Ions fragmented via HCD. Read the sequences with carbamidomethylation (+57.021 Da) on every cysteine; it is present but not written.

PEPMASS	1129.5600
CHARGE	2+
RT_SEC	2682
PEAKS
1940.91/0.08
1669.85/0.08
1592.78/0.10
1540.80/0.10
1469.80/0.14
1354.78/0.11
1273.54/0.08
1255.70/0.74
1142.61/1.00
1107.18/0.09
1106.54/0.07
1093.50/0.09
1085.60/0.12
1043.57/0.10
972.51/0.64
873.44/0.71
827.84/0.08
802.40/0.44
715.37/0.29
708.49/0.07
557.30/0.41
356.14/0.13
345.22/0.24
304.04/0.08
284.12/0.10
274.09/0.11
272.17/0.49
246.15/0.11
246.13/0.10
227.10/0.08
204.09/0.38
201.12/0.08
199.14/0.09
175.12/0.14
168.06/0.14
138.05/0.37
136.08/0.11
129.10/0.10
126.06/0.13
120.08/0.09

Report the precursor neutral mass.
2257.105 Da, calculated as (m/z − 1.00728) × 2.

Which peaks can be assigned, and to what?
m/z 175.12: y1 +R
m/z 246.15: y2 +A
m/z 345.22: y3 +V
m/z 557.30: y5 +PD
m/z 715.37: y7 +GT
m/z 802.40: y8 +S
m/z 873.44: y9 +A
m/z 972.51: y10 +V
m/z 1085.60: y11 +L
m/z 1142.61: y12 +G
m/z 1255.70: y13 +L
m/z 1354.78: y14 +V
m/z 1469.80: y15 +D
m/z 1669.85: y17 +EA
m/z 201.12: int SL

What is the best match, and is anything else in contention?
GSLDDTEADVLGLVASGTPDVAR, 99%

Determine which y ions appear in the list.
y1, y2, y3, y5, y7, y8, y9, y10, y11, y12, y13, y14, y15 and y17.